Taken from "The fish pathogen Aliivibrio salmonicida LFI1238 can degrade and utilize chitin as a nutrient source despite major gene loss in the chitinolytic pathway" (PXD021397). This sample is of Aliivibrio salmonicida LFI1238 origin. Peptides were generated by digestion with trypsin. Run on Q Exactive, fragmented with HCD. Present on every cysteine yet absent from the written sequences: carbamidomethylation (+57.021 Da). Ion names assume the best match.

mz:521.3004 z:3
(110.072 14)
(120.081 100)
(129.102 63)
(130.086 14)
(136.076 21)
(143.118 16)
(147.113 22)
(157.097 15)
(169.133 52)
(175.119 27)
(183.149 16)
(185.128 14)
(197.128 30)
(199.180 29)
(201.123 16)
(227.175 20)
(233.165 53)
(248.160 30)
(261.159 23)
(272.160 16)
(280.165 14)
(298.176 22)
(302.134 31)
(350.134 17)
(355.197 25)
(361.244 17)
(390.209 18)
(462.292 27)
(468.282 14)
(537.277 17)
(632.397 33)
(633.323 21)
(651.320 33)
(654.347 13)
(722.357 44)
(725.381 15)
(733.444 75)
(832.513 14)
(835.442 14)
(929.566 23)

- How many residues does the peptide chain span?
  15 residues in total.

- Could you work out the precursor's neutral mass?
  Neutral mass: 1560.879 Da; formula: (m/z − 1.00728) × 3.

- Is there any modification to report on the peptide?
  No modification to report.

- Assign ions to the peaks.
  147.113 -> y1 +K, 248.160 -> y2 +T, 361.244 -> y3 +L, 462.292 -> y4 +T, 632.397 -> y6 +GI, 733.444 -> y7 +T, 832.513 -> y8 +V, 929.566 -> y9 +P, 261.159 -> b2 +LF, 633.323 -> b6, 129.102 -> y1-H2O, 130.086 -> y1-NH3, 233.165 -> a2, 169.133 -> int. PV-CO, 197.128 -> int. PV, 201.123 -> int. VT, 272.160 -> int. TGI, 302.134 -> int. SDV, 350.134 -> int. FSD, 355.197 -> int. PVTG, 468.282 -> int. PVTGI, 120.081 -> imm(F)

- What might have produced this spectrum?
  LFSDVAPVTGITLTK (0.99)
Likely interfering peptide: PLSVEQALANFSQR (3+), giving 175.119 -> y1, 298.176 -> b3, 390.209 -> y3, 537.277 -> y4, 651.320 -> y5, 654.347 -> b6, 722.357 -> y6, 725.381 -> b7, 835.442 -> y7